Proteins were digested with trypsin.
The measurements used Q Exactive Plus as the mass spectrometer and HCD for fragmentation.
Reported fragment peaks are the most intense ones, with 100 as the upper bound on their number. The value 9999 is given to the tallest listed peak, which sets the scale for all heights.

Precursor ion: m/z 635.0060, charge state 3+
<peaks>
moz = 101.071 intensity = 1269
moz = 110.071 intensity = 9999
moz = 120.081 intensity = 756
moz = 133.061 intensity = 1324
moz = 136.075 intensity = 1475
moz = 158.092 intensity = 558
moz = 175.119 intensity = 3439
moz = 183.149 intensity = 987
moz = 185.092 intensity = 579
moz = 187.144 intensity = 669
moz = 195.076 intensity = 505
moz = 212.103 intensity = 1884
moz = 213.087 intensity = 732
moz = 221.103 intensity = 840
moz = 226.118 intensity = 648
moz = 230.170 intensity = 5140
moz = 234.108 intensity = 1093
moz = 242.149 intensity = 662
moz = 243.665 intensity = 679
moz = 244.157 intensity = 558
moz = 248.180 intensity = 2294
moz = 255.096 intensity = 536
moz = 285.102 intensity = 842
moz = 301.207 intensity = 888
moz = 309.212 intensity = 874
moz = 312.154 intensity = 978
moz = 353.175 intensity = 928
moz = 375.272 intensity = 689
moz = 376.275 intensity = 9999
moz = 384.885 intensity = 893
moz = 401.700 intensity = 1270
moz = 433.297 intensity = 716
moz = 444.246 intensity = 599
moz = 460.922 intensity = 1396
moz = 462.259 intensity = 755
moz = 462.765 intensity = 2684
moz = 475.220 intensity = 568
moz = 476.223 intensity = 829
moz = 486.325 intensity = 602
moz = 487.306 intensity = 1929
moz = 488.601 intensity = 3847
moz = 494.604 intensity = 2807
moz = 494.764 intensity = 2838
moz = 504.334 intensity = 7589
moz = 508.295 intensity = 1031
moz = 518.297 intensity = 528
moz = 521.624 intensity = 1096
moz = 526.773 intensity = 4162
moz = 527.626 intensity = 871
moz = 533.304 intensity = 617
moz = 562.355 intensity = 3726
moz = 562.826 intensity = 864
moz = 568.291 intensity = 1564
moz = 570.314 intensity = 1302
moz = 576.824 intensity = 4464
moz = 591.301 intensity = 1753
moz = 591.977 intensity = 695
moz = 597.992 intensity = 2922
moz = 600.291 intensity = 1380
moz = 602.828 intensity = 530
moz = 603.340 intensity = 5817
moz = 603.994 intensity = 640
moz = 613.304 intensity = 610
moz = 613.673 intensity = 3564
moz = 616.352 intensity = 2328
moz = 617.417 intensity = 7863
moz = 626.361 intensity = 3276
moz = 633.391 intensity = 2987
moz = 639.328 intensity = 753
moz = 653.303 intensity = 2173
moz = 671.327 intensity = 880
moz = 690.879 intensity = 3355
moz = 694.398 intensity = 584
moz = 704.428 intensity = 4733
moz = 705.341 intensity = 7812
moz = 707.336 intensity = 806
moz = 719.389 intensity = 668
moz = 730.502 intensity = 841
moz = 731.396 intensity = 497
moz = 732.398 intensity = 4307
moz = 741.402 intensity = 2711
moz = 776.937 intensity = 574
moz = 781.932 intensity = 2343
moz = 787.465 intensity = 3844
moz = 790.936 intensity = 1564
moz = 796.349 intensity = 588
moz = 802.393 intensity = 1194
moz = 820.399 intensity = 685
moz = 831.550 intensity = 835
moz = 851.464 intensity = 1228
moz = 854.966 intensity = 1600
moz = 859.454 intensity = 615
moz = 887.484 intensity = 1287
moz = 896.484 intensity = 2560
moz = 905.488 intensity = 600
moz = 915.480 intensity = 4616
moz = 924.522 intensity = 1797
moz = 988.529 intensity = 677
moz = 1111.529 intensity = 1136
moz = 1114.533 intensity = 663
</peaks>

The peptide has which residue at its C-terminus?
Lysine (K)

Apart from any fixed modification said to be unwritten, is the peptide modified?
Yes. To report: a TMT 6/10/11-plex tag on the N-terminus, oxidation on M8 and a TMT 6/10/11-plex tag on K12.

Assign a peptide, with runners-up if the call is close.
{"(+229.16)-TMENPIHM(+15.99)AAWK(+229.16)": 0.99}

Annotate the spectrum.
376.275 is y1 +K(+229.16) | 562.355 is y2 +W | 633.391 is y3 +A | 704.428 is y4 +A | 851.464 is y5 +M(+15.99) | 988.529 is y6 +H | 494.764 is y6 2+ | 462.259 is b2 +(+229.16)-TM | 591.301 is b3 +E | 705.341 is b4 +N | 802.393 is b5 +P | 915.480 is b6 +I | 526.773 is b7 2+ +H | 600.291 is b8 2+ +M(+15.99) | 671.327 is b10 2+ +AA | 787.465 is y5-CH4SO | 924.522 is y6-CH4SO | 462.765 is y6-CH4SO 2+ | 444.246 is b2-H2O | 887.484 is a6 | 613.673 is prec-CH4SO 3+ | 110.071 is imm(H) | 230.170 is whole tag